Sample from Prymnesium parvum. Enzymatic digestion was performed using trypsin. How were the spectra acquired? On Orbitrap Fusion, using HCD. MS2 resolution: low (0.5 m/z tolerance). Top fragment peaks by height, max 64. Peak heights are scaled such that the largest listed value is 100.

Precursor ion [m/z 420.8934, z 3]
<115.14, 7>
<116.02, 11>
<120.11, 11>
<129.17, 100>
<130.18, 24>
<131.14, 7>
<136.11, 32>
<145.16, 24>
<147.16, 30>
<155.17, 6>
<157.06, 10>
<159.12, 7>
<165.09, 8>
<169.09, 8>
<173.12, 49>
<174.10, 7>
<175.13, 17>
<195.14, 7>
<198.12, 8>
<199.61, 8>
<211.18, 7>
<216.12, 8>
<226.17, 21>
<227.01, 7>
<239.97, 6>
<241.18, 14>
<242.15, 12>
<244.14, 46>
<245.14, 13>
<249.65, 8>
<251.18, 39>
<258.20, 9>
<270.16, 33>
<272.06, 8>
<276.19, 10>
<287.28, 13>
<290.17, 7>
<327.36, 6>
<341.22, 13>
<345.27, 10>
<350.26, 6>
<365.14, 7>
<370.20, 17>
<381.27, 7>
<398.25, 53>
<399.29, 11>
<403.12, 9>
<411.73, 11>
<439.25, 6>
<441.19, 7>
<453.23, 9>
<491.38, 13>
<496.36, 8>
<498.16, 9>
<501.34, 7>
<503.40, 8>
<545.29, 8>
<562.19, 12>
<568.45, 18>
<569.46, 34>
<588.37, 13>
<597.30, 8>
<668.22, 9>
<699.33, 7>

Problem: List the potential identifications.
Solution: RLQM[Oxidation]QSEKPK
Conf.: high

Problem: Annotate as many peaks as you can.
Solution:
mz,ion
147.16,y1+
244.14,y2+
501.34,y4+
251.18,y4++
588.37,y5+
496.36,y8++
270.16,b2+
398.25,b3+
199.61,b3++
545.29,b4+
226.17,y2-H2O+
699.33,y6-NH3+
370.20,a3+
129.17,a1+ or y1-H2O+
399.29,b3+ iso1

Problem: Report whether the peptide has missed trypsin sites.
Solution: The peptide has 1, after R1.

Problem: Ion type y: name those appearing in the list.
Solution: y1, y2, y4, y5 and y8.